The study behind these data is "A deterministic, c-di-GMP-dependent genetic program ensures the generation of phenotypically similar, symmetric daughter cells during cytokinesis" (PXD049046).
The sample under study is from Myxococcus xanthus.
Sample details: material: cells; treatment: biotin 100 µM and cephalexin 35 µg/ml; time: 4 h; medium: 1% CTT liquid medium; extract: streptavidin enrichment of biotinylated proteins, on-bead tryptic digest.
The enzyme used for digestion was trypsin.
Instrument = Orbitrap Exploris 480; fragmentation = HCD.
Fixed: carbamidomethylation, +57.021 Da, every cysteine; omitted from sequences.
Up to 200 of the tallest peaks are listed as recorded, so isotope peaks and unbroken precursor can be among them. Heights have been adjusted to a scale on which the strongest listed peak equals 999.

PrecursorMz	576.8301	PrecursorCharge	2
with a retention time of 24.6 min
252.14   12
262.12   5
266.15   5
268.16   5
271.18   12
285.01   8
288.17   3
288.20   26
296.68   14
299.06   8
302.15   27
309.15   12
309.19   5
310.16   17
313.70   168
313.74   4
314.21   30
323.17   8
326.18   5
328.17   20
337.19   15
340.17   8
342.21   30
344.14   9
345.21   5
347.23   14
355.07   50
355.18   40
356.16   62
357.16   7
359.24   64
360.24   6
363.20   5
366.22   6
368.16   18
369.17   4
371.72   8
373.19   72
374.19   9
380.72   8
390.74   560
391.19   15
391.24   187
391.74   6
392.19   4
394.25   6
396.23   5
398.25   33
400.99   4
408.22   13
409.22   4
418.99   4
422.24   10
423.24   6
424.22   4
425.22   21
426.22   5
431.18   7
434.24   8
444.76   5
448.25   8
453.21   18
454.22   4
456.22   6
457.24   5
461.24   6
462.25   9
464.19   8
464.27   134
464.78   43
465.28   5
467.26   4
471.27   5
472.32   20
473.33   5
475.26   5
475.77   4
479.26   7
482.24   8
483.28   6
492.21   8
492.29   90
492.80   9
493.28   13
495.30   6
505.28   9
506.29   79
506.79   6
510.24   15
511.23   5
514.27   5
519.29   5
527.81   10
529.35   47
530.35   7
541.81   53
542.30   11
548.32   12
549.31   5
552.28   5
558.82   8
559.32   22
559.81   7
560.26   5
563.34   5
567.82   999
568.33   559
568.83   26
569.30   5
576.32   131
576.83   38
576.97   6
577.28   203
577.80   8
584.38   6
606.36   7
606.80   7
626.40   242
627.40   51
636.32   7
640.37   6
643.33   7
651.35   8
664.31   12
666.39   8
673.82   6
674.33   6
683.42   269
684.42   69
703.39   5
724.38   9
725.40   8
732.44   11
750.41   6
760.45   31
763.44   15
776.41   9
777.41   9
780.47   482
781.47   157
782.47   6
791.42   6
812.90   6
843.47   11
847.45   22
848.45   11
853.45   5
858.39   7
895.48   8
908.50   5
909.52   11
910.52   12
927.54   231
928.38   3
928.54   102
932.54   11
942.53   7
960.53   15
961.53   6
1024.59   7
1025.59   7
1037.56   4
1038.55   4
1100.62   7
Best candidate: QPFPGPGLAIR
Match probability: 0.99
Modifications: none | Molecular formula: C54H85N15O13 | Intensity explained: 77% | Cleavages seen: 9 of 10 | Protein match: GMP synthase [glutamine-hydrolyzing] (guaA, A0AAE6G0N5) | Protein's organism: Myxococcus xanthus | Precursor neutral mass: 1151.646 Da
Fragment annotation:
252.14 int(PGP)
268.16 int(PGL)
271.18 y2-NH3
288.20 y2
302.15 int(FPG)
309.15 int(PGPG)
313.70 y6++
314.21 y6++ iso1
342.21 y7++
355.18 b3-H2O
356.16 b3-NH3
357.16 b3-NH3 iso1
359.24 y3
360.24 y3 iso1
373.19 b3
374.19 b3 iso1
390.74 y8++
391.24 y8++ iso1
391.74 y8++ iso2
422.24 int(PGPGL)
453.21 b4-NH3
454.22 b4-NH3 iso1
464.27 y9++
464.78 y9++ iso1
465.28 y9++ iso2
472.32 y4
473.33 y4 iso1
493.28 int(PGPGLA)
510.24 b5-NH3
529.35 y5
567.82 precursor-H2O++
568.33 precursor-H2O++ iso1
568.83 precursor-H2O++ iso2
576.83 precursor++
626.40 y6
627.40 y6 iso1
664.31 b7-NH3
666.39 y7-NH3
683.42 y7
684.42 y7 iso1
763.44 y8-NH3
776.41 b8-H2O
780.47 y8
781.47 y8 iso1
847.45 b9-H2O
848.45 b9-H2O iso1
910.52 y9-NH3
927.54 y9
928.54 y9 iso1
960.53 b10-H2O
1024.59 y10
1025.59 y10 iso1